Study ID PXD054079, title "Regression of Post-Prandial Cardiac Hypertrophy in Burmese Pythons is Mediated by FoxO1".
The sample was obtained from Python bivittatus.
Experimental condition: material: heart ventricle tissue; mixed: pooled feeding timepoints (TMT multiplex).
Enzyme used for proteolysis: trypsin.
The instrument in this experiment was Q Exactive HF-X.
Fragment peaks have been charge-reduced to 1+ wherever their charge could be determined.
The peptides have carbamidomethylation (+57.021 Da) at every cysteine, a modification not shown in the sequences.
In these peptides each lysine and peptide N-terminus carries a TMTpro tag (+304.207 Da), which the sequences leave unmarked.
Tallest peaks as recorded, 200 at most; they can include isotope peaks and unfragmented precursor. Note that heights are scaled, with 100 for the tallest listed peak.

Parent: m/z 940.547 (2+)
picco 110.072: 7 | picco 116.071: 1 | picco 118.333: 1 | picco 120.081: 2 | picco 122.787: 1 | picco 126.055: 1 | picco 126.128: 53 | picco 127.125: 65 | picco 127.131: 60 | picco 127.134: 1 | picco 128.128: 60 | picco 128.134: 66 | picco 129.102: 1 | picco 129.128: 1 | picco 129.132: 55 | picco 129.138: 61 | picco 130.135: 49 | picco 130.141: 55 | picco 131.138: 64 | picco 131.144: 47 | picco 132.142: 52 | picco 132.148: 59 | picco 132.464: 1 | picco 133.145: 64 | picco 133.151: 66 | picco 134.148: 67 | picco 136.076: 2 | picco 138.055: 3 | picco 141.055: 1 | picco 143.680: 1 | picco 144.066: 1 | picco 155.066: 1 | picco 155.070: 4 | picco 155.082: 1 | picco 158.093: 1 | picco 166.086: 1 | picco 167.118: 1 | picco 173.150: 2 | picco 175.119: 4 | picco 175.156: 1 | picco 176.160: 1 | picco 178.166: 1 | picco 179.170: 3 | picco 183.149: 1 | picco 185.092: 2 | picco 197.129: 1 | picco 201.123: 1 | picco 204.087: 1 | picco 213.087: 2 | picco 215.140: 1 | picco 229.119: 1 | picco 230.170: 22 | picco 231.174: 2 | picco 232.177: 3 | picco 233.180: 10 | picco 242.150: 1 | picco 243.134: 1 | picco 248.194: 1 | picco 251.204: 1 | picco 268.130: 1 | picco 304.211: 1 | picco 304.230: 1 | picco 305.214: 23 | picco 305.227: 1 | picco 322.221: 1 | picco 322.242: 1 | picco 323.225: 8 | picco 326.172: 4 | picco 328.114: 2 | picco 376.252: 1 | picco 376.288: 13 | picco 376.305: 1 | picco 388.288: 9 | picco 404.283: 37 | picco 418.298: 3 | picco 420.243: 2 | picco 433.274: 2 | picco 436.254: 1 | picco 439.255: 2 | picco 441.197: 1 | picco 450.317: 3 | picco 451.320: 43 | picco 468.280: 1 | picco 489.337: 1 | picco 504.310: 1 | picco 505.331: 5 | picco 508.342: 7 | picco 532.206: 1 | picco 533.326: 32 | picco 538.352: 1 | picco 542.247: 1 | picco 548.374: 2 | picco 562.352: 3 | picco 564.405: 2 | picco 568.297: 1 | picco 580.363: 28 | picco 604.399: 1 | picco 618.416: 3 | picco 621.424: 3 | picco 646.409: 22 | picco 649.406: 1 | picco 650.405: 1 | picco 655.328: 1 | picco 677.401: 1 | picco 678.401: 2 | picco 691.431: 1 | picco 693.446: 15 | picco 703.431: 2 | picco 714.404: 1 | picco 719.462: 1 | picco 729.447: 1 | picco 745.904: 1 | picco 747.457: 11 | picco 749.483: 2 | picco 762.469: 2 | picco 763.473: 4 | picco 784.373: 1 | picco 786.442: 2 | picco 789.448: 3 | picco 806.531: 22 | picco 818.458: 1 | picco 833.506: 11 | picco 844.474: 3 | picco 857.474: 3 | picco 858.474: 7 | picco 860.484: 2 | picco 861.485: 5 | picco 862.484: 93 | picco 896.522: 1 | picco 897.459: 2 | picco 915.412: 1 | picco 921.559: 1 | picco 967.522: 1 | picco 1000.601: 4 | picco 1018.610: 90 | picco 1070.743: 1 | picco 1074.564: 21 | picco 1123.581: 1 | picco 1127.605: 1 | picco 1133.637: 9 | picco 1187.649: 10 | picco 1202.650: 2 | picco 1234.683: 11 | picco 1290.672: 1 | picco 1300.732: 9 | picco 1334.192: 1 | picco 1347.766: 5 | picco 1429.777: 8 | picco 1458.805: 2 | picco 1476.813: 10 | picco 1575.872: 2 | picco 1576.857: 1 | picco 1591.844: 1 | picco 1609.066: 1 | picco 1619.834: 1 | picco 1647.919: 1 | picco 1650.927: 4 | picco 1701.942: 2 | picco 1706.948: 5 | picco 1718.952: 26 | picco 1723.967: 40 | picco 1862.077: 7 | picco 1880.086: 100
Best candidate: VEITDPDLIEK (prob. 0.99)
Calculated mass: 1879.0799 Da
Share of listed intensity explained: 84%
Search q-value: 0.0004
Protein: Ubiquitin-like modifier-activating enzyme 6 (UBA6, A0A9F2KUC4)
Precursor neutral mass: 1879.079 Da
Order not shown by the fragments: none
Peaks accounted for: 451.32 is y1 +K, 580.36 is y2 +E, 693.45 is y3 +I, 806.53 is y4 +L, 921.56 is y5 +D, 1018.61 is y6 +P, 1133.64 is y7 +D, 1234.68 is y8 +T, 1347.77 is y9 +I, 1476.81 is y10 +E, 404.28 is b1 +V, 533.33 is b2 +E, 646.41 is b3 +I, 747.46 is b4 +T, 862.48 is b5 +D, 1074.56 is b7 +PD, 1187.65 is b8 +L, 1300.73 is b9 +I, 1429.78 is b10 +E, 562.35 is y2-H2O, 1000.60 is y6-H2O, 1458.81 is y10-H2O, 729.45 is b4-H2O, 844.47 is b5-H2O, 376.29 is a1, 505.33 is a2, 618.42 is a3, 719.46 is a4, 1880.09 is p, 185.09 is int DP-CO, 197.13 is int IT-H2O, 201.12 is int DL-CO, 213.09 is int DP, 215.14 is int IT, 229.12 is int DL, 243.13 is int EI, 326.17 is int PDL, 328.11 is int DPD, 439.26 is int PDLI, 441.20 is int DPDL, 568.30 is int PDLIE, 305.21 is whole tag, 126.13 is tag reporter, 127.13 is tag reporter, 127.13 is tag reporter, 127.13 is tag reporter, 128.13 is tag reporter, 128.13 is tag reporter, 129.13 is tag reporter, 129.13 is tag reporter, 129.14 is tag reporter, 130.14 is tag reporter, 130.14 is tag reporter, 131.14 is tag reporter, 131.14 is tag reporter, 132.14 is tag reporter, 132.15 is tag reporter, 133.15 is tag reporter, 133.15 is tag reporter, 134.15 is tag reporter